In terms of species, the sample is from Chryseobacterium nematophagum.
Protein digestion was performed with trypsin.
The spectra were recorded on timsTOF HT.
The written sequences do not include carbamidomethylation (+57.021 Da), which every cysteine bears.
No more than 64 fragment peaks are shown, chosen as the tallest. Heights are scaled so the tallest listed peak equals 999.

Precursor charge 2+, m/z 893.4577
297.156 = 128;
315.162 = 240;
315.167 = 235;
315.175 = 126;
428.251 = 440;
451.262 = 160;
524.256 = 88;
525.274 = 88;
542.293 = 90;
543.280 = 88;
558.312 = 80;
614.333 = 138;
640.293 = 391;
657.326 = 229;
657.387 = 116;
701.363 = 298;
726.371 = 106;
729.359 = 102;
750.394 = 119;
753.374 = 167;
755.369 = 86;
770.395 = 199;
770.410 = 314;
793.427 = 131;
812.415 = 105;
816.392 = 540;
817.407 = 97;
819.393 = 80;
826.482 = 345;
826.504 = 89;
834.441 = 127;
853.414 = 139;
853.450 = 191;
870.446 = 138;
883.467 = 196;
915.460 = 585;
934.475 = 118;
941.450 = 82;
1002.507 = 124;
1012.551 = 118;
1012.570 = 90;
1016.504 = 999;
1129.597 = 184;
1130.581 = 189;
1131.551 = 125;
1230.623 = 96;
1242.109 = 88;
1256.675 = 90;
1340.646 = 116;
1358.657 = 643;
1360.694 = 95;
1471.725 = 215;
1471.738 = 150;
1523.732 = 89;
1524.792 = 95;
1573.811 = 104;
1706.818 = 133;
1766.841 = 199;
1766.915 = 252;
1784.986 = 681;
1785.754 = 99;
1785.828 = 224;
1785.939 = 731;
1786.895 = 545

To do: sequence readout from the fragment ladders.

Precursor record: m/z 893.4577 | charge 2+ | neutral mass 1784.901 Da.

Series: y; read from: C-terminus; start: water plus a proton (19.018):
y 451.262: +432.244 = a gap of unknown composition
y 614.333: +163.071 = Y
y 701.363: +87.030 = S
y 816.392: +115.029 = D
y 915.460: +99.068 = V
y 1016.504: +101.044 = T
y 1129.597: +113.093 = L/I
y 1358.657: +229.060 = a mass that would fit D + N
y 1471.738: +113.081 = L/I
From the last y ion to the intact peptide (MH+): 314.17 = a mass that would fit K + W

Start at 1.007 (a proton) and follow the b series from the N-terminus:
b 315.167: +314.160 = a mass that would fit K + W
b 428.251: +113.084 = L/I
b 542.293: +114.042 = N
b 657.326: +115.033 = D
b 770.410: +113.084 = L/I

So far the sequence reads (314.160 Da)LNDLTVDSY(432.244 Da), with masses in place of the unread parts. L stands for leucine or isoleucine, which have the same mass.

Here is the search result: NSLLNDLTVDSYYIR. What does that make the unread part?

- NSL: calculated 314.159, observed 314.160
- YIR: calculated 432.249, observed 432.244
Peptide mass: 1784.894 Da (calculated).

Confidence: 99%
Labelled peaks:
* 451.262 = y(3)
* 614.333 = y(4)
* 701.363 = y(5)
* 816.392 = y(6)
* 915.460 = y(7)
* 1016.504 = y(8)
* 1129.597 = y(9)
* 1358.657 = y(11)
* 1471.738 = y(12)
* 315.167 = b(3)
* 428.251 = b(4)
* 542.293 = b(5)
* 657.326 = b(6)
* 770.410 = b(7)
* 1340.646 = y(11)-H2O
* 297.156 = b(3)-H2O
* 525.274 = b(5)-NH3
* 640.293 = b(6)-NH3
* 753.374 = b(7)-NH3
* 853.450 = b(8)-H2O